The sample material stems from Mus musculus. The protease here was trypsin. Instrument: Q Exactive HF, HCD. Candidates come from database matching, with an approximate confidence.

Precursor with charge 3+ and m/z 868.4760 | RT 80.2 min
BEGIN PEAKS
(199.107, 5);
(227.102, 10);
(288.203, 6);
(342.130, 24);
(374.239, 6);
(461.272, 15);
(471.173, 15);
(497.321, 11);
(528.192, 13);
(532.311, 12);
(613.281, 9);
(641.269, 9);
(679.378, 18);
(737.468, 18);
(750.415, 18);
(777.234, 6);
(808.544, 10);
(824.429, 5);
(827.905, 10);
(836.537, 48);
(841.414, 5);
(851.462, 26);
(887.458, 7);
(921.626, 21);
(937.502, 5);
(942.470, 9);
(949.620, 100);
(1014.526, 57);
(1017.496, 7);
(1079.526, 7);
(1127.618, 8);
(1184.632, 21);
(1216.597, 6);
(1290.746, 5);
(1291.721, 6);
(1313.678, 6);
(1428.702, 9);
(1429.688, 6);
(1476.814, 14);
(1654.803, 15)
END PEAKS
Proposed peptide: ASLRIPVVLPEDEGIYTAFASNIK
Match probability: 99%
PTMs: none | Calculated mass: 2602.4007 Da | Error: +2.1 ppm | Cleavages seen: 14 of 23 | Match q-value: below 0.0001 | Source protein: Titin (Ttn, A2ASS6) | Position in protein: 1349-1372 | Organism: Mus musculus | Precursor neutral mass: 2602.406 Da
What each peak is:
- 199.107: internal-PE-28
- 227.102: internal-PE
- 342.130: internal-PED
- 374.239: y3
- 461.272: y4
- 471.173: internal-PEDE
- 528.192: internal-PEDEG
- 532.311: y5
- 679.378: y6
- 737.468: b7
- 750.415: y7
- 808.544: a8
- 827.905: y15^2
- 836.537: b8
- 851.462: y8
- 921.626: a9
- 949.620: b9
- 1014.526: y9
- 1127.618: y10
- 1184.632: y11
- 1290.746: b12
- 1313.678: y12
- 1428.702: y13
- 1476.814: b14
- 1654.803: y15